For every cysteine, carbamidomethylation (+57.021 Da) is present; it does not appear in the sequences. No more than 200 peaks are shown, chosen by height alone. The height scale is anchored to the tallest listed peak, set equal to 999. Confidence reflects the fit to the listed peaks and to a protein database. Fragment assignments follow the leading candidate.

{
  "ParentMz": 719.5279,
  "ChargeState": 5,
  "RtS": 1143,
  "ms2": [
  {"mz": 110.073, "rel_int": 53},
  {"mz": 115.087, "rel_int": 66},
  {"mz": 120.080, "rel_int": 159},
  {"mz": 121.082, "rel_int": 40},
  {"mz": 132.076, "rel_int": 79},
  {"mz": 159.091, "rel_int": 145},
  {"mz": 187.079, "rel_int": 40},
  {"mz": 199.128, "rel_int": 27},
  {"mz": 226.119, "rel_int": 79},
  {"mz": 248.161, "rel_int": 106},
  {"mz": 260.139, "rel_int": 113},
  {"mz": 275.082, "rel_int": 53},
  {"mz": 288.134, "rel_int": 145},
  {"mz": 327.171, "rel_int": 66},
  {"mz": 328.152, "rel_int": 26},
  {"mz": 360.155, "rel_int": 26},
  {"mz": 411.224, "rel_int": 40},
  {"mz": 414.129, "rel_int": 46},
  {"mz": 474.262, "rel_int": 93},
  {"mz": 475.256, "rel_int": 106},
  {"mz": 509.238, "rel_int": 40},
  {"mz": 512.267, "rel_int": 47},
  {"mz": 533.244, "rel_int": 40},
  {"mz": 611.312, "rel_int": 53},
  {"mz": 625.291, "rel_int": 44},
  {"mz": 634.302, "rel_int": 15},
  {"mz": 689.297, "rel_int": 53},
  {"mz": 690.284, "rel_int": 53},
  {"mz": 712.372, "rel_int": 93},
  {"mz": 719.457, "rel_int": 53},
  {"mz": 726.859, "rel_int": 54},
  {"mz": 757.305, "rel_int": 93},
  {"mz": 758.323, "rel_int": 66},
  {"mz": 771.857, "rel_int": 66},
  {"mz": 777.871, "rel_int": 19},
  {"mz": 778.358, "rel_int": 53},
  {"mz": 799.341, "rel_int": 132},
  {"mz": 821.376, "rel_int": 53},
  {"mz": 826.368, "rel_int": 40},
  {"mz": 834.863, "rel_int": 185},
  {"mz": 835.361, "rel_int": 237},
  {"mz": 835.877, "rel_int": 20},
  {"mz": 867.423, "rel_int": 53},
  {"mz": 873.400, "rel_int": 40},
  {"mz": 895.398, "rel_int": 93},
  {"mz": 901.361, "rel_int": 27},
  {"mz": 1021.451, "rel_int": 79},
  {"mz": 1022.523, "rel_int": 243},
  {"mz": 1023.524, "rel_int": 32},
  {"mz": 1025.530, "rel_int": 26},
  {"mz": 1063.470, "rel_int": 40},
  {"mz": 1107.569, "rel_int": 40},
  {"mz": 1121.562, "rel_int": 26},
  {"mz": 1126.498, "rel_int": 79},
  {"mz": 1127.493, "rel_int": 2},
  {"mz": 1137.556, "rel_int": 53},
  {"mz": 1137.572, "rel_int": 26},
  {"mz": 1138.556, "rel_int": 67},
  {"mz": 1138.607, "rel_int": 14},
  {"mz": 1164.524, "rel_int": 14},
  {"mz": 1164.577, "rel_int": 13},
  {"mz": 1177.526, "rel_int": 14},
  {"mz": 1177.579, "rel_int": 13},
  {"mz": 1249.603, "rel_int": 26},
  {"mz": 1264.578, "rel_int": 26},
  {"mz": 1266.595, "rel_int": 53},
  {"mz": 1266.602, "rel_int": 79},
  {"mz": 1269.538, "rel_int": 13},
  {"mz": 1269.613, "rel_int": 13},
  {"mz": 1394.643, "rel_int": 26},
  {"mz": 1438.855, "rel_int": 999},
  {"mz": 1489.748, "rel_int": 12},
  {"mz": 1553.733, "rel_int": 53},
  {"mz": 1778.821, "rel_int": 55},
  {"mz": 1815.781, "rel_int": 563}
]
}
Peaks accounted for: 248.161 -> y2+, 474.262 -> y4+, 611.312 -> y5+, 712.372 -> y6+, 1022.523 -> y9+, 1137.556 -> y10+, 1266.595 -> y11+, 1553.733 -> y13+, 1778.821 -> y15+, 275.082 -> b2+, 1126.498 -> b9+, 689.297 -> b11++, 799.341 -> b13++, 834.863 -> b14++, 1815.781 -> b15+, 1164.524 -> b19++, 625.291 -> y11-NH3++, 328.152 -> int(PET), 110.073 -> immonium H, 120.080 -> immonium F, 159.091 -> immonium W, 121.082 -> immonium F isotope, 835.361 -> b14++ isotope, 1023.524 -> y9+ isotope, 1127.493 -> b9+ isotope, 1138.556 -> y10+ isotope
Peptide matches: {"NCFPHHGYIHNYGAFPQTWEDPNVTHPETK": "90%"}
Modified residues: only the fixed ones | Formula: C163H221N45O47S | Explained intensity: 45% | Bond coverage: 14 of 29 | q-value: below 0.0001 | Residues the ladder does not order: N1-C2, F3-I9, H10-N11, Y12-G13, P16-Q17, T18-W19, P22-V24, P27-E28, T29-K30

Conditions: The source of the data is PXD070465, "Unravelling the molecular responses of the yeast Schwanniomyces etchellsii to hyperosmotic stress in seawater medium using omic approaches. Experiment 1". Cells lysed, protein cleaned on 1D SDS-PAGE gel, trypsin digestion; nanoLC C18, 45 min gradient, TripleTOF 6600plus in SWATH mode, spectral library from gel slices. Recorded for this sample: organism: Schwanniomyces etchellsii; strain: CECT 11406; material: yeast cells. Enzymatic digestion was performed using trypsin. Source instrument: TripleTOF 6600+.